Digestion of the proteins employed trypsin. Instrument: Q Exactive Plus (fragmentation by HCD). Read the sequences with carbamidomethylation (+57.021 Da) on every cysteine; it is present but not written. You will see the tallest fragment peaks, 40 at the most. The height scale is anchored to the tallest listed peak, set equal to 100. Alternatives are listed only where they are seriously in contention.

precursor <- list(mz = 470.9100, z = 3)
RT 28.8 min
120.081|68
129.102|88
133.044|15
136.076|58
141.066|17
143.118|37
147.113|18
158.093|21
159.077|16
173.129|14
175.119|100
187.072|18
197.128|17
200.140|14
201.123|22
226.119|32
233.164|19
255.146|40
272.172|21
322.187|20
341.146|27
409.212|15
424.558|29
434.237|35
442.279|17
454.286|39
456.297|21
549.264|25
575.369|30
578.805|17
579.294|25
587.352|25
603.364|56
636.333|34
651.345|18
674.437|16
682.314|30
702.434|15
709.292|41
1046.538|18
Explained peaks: 175.119 = y1 +R, 434.237 = y4 +TGT, 549.264 = y5 +D, 709.292 = y6 +C, 456.297 = b4, 603.364 = b5 +F, 702.434 = b6 +V, 158.093 = y1-NH3, 120.081 = b2-NH3++, 575.369 = a5, 674.437 = a6, 133.044 = imm C(cam)
Likeliest peptide: RVVTFVCDTGTR, probability 99%
Monoisotopic mass: 1409.7085 Da; Precursor mass error: -0.3 ppm; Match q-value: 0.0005; Residues whose order the peaks leave open: R1-T4, T9-T11